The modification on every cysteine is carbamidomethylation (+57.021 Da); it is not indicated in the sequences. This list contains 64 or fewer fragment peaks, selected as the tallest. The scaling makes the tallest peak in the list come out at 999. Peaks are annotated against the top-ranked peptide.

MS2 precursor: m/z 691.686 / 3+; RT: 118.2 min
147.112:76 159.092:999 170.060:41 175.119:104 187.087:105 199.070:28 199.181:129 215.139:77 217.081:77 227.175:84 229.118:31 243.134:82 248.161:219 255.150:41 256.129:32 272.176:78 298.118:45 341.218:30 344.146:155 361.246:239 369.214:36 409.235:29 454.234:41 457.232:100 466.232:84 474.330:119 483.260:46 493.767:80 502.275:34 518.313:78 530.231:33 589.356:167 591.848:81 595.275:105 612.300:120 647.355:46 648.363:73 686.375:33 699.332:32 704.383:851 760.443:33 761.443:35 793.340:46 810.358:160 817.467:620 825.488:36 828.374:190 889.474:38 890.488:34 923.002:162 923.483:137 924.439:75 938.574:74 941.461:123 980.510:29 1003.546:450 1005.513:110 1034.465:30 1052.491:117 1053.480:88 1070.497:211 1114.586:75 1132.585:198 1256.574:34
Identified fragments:
* 147.112 = y1+ +K
* 248.161 = y2+ +T
* 361.246 = y3+ +L
* 474.330 = y4+ +I
* 589.356 = y5+ +D
* 704.383 = y6+ +D
* 817.467 = y7+ +L
* 409.235 = y7++
* 1003.546 = y8+ +W
* 502.275 = y8++
* 1132.585 = y9+ +E
* 256.129 = b3+ +TGP
* 369.214 = b4+ +L
* 483.260 = b5+ +N
* 612.300 = b6+ +E
* 699.332 = b7+ +S
* 828.374 = b8+ +E
* 941.461 = b9+ +L
* 1070.497 = b10+ +E
* 1256.574 = b11+ +W
* 686.375 = y6-H2O+
* 493.767 = y8-NH3++
* 1114.586 = y9-H2O+
* 466.232 = b5-NH3+
* 595.275 = b6-NH3+
* 810.358 = b8-H2O+
* 924.439 = b9-NH3+
* 1052.491 = b10-H2O+
* 1053.480 = b10-NH3+
* 341.218 = a4+
* 199.070 = ES-H2O internal
* 215.139 = LT internal
* 217.081 = ES internal
* 229.118 = LD internal
* 243.134 = EL internal
* 344.146 = LDD internal
* 454.234 = PLNE internal
* 457.232 = LDDI internal
* 159.092 = imm. W
Suggested sequence: TGPLNESELEWLDDILTK [0.99]
Modifications: none
Formula: C92H145N21O33
Monoisotopic mass: 2072.0314 Da
Explained intensity: 79%
Bond coverage: 15 of 17
Source protein: Uncharacterized protein YecA (yecA, P0AD05)
Residues: 3-20
Measured neutral mass: 2072.036 Da
Stretches of unproven order: T1-P3
Likely interfering peptide: LLALREELKDELEIVMR [z=3] - y1+ 175.119, b2+ 227.175, y4+ 518.313, y5+ 647.355, y6+ 760.443, b7+ 825.488, b8+ 938.574

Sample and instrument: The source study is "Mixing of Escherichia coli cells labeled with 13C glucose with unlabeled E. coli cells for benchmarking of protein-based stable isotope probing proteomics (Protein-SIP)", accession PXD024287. Sample: Escherichia coli. Experimental condition: strain: K-12; material: cell pellet; medium: M9 minimal medium with glucose. Digestion: trypsin. Instrument and fragmentation method: Q Exactive Plus, HCD.